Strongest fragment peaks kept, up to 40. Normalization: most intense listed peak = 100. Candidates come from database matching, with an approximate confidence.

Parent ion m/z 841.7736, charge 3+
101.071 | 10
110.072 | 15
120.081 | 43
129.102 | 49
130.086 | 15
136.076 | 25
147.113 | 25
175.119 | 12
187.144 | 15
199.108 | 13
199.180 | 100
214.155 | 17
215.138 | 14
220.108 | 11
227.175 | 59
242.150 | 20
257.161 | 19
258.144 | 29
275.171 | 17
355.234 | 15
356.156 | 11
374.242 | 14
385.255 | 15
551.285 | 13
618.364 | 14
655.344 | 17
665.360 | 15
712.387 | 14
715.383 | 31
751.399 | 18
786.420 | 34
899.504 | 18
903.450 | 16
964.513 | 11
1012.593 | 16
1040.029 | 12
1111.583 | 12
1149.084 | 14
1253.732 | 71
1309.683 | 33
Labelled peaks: 147.113 y1 | 275.171 y2 | 665.360 y5 | 1040.029 y17++ | 1149.084 y19++ | 227.175 b2 | 374.242 b3 | 129.102 y1-H2O | 130.086 y1-NH3 | 257.161 y2-H2O | 258.144 y2-NH3 | 199.180 a2 | 101.071 Imm-Q | 120.081 Imm-F | 136.076 Imm-Y
Best candidate: LIFAGK[+114.0317]QLEDGRTLSDYNIQK (confidence 30%)
Measured neutral mass: 2522.299 Da

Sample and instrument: Species listed for the study: Homo sapiens and Mus musculus. Proteolysis: trypsin. The fragmentation method was HCD.